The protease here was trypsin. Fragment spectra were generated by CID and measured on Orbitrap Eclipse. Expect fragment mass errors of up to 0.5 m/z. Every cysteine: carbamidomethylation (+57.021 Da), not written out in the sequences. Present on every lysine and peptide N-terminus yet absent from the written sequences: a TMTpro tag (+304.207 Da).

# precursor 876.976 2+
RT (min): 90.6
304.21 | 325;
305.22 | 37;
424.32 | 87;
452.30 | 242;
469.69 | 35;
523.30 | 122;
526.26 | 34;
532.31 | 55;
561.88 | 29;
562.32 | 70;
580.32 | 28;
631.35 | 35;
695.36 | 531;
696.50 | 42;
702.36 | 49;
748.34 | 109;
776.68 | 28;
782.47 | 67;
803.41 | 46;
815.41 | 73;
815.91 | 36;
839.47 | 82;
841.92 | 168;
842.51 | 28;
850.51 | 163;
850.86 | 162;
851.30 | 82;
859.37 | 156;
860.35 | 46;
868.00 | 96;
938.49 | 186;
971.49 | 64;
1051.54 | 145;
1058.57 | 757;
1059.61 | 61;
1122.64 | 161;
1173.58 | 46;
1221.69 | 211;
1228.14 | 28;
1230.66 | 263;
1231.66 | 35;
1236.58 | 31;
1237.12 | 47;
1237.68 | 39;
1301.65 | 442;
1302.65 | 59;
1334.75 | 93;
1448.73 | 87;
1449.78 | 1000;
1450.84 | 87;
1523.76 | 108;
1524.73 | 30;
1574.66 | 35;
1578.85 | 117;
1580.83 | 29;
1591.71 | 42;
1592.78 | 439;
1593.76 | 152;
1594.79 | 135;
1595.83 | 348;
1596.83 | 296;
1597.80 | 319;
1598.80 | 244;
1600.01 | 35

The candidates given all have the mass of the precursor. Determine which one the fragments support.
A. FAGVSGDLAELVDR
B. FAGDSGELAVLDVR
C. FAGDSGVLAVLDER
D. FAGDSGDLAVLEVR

Final answer: C, FAGDSGVLAVLDER. Totals of matched b and y ions: 13 for A, 12 for B, 23 for C and 13 for D.

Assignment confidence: secure, 99%
Peak labels: 304.21: y2+, 532.31: y4+, 631.35: y5+, 702.36: y6+, 815.41: y7+, 971.49: y9+, 1058.57: y10+, 1173.58: y11+, 1230.66: y12+, 1301.65: y13+, 452.30: b1+, 523.30: b2+, 580.32: b3+, 695.36: b4+, 782.47: b5+, 839.47: b6+, 938.49: b7+, 1051.54: b8+, 1122.64: b9+, 1221.69: b10+, 1334.75: b11+, 1449.78: b12+, 1578.85: b13+, 562.32: b3-H2O+, 424.32: a1+, 868.00: precursor-H2O++, 696.50: b4+ iso1, 1059.61: y10+ iso1, 1231.66: y12+ iso1, 1302.65: y13+ iso1, 1450.84: b12+ iso1